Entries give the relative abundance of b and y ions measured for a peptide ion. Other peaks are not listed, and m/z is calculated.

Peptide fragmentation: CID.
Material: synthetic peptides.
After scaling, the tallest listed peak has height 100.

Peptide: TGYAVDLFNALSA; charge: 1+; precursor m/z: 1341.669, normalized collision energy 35
607.272 | 3 b6+
720.356 | 7 b7+
850.430 | 3 y8+
867.425 | 13 b8+
981.468 | 10 b9+
1020.536 | 2 y10+
1052.505 | 62 b10+
1165.589 | 100 b11+
1183.599 | 2 y11+
1252.621 | 44 b12+

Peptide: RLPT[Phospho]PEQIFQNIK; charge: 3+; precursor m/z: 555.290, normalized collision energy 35
251.653 | 1 y4++
260.197 | 4 y2+
270.192 | 6 b2+
274.633 | 7 b4++
325.187 | 19 y5++
367.245 | 7 b3+
374.240 | 14 y3+
381.729 | 22 y6++
387.681 | 25 b6++
445.758 | 40 y7++
451.710 | 50 b7++
502.298 | 21 y4+
508.252 | 100 b8++
510.280 | 3 y8++
548.259 | 2 b4+
581.786 | 15 b9++
645.816 | 13 b10++
649.367 | 90 y5+
697.839 | 6 y11++
702.837 | 3 b11++
759.379 | 34 b12++
762.451 | 59 y6+
774.355 | 31 b6+
890.509 | 18 y7+
902.413 | 17 b7+
1015.497 | 4 b8+
1019.552 | 1 y8+

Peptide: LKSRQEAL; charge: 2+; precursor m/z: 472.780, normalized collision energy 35
203.139 | 5 y2+
242.186 | 15 b2+
243.163 | 4 b4++
307.193 | 2 b5++
329.218 | 1 b3+
352.190 | 2 y6++
371.714 | 27 b6++
407.233 | 78 b7++
416.238 | 65 y7++
460.240 | 2 y4+
485.319 | 3 b4+
613.378 | 4 b5+
616.341 | 4 y5+
703.373 | 100 y6+
742.421 | 9 b6+
813.458 | 6 b7+
831.468 | 3 y7+

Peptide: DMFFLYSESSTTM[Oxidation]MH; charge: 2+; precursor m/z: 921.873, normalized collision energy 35
287.117 | 2 y2+
394.143 | 17 b3+
434.153 | 15 y3+
513.697 | 3 y9++
535.200 | 34 y4+
541.212 | 16 b4+
636.248 | 34 y5+
651.771 | 1 y11++
654.296 | 35 b5+
723.280 | 57 y6+
725.305 | 6 y12++
798.839 | 25 y13++
810.312 | 68 y7+
817.359 | 54 b6+
864.359 | 5 y14++
904.391 | 62 b7+
939.355 | 30 y8+
1026.387 | 100 y9+
1033.434 | 24 b8+
1120.466 | 36 b9+
1189.450 | 95 y10+
1207.498 | 6 b10+
1302.534 | 31 y11+
1308.545 | 7 b11+
1409.593 | 5 b12+
1449.603 | 12 y12+
1556.628 | 4 b13+
1687.669 | 2 b14+

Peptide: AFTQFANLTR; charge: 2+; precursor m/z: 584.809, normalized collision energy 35
175.119 | 6 y1+
219.113 | 13 b2+
276.167 | 34 y2+
320.160 | 15 b3+
389.251 | 17 y3+
425.233 | 3 y7++
448.219 | 11 b4+
475.756 | 100 y8++
503.294 | 44 y4+
549.291 | 15 y9++
574.331 | 56 y5+
595.287 | 20 b5+
666.325 | 21 b6+
721.399 | 70 y6+
780.367 | 8 b7+
849.458 | 25 y7+
893.452 | 28 b8+
950.505 | 36 y8+
994.499 | 20 b9+

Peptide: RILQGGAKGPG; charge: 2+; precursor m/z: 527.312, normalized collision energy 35
173.092 | 14 y2+
230.114 | 29 y3+
270.192 | 3 b2+
348.711 | 6 b7++
358.208 | 3 y4+
412.759 | 3 b8++
429.246 | 6 y5+
441.269 | 58 b9++
449.261 | 79 y10++
486.267 | 4 y6+
489.796 | 22 b10++
543.289 | 6 y7+
625.378 | 14 b6+
671.347 | 4 y8+
696.415 | 49 b7+
824.510 | 100 b8+
881.532 | 28 b9+
978.584 | 1 b10+

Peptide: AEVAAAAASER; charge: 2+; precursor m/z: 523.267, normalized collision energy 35
175.119 | 5 y1+
201.087 | 30 b2+
300.155 | 36 b3+
304.162 | 30 y2+
371.193 | 34 b4+
373.693 | 5 y8++
391.194 | 91 y3+
423.227 | 31 y9++
442.230 | 62 b5+
462.231 | 89 y4+
513.267 | 78 b6+
533.268 | 95 y5+
584.304 | 73 b7+
604.305 | 100 y6+
655.341 | 83 b8+
675.342 | 69 y7+
742.373 | 27 b9+
746.379 | 74 y8+
845.448 | 48 y9+
871.416 | 6 b10+

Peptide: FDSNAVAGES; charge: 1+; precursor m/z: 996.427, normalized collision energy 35
350.135 | 1 b3+
462.219 | 4 y5+
533.257 | 3 y6+
535.215 | 7 b5+
634.283 | 43 b6+
647.299 | 3 y7+
705.320 | 26 b7+
734.332 | 6 y8+
762.342 | 14 b8+
849.358 | 3 y9+
891.384 | 100 b9+

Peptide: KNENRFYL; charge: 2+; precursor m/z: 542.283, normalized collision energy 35
243.145 | 5 b2+
295.165 | 7 y2+
321.670 | 1 b5++
372.188 | 9 b3+
395.204 | 4 b6++
442.234 | 2 y3+
476.735 | 61 b7++
486.231 | 34 b4+
598.335 | 4 y4+
642.332 | 6 b5+
712.378 | 29 y5+
789.400 | 8 b6+
841.420 | 31 y6+
952.464 | 3 b7+
955.463 | 100 y7+